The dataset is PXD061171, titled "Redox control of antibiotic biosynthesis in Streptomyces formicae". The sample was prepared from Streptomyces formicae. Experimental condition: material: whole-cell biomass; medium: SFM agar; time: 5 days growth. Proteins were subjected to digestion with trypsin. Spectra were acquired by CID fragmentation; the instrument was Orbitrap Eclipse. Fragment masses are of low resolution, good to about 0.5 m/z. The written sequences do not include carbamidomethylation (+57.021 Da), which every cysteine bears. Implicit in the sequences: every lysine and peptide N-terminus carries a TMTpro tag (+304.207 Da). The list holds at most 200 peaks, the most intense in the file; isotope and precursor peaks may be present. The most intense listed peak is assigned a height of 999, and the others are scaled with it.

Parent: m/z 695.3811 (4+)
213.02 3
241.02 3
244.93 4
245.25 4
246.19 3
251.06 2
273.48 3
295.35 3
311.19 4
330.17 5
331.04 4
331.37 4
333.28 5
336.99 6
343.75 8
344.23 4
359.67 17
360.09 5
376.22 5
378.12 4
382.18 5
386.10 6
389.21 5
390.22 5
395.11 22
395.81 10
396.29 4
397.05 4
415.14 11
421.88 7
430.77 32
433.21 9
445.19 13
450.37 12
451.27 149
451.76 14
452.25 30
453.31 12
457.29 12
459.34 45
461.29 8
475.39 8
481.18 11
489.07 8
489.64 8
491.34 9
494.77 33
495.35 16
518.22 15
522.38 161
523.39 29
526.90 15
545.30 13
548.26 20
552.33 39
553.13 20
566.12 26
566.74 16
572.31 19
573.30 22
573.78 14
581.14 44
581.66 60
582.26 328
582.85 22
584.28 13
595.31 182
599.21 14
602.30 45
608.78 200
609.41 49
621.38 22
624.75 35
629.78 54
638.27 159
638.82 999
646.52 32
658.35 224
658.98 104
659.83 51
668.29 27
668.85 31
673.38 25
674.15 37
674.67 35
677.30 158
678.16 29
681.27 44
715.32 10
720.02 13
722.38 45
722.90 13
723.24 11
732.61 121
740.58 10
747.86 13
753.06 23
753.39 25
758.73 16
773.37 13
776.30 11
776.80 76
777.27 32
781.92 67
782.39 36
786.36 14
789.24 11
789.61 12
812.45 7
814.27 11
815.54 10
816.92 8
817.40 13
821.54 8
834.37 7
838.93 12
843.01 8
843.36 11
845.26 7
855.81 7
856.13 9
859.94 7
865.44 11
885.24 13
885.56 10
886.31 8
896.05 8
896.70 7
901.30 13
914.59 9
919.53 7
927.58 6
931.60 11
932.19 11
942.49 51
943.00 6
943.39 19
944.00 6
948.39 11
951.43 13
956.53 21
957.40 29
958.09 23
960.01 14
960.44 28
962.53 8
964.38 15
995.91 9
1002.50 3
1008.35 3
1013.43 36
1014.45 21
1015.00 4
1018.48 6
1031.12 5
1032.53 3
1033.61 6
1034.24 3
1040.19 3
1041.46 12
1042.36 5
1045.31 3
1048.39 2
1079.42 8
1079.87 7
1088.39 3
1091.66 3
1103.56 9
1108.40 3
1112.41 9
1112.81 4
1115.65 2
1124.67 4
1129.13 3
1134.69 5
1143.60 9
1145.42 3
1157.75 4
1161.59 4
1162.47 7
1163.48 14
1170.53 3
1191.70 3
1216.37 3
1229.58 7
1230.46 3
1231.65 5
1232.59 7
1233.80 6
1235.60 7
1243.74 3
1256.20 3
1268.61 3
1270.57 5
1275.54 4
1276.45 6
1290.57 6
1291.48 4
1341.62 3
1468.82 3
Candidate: AAAAEAAGADIVGADELIDEVAK (0.90)
Elemental formula: C108[13C]14H202N26[15N]4O42
Mass error: +0.3 ppm
Explained intensity: 37%
From protein: Large ribosomal subunit protein uL1 (rplA, A0A291QDL4)
Protein positions: 83-105
Taxon: Streptomyces formicae
Precursor neutral mass: 2777.495 Da
Residues the ladder does not order: A1-I11, G13-A14, D15-I18, D19-E20
Assigned peaks:
- 451.27: y1+
- 522.38: y2+
- 621.38: y3+
- 732.61: y11++
- 781.92: y12++
- 608.78: b11++
- 658.35: b12++
- 722.38: b14++
- 638.82: b18+++
- 523.39: y2+ M+1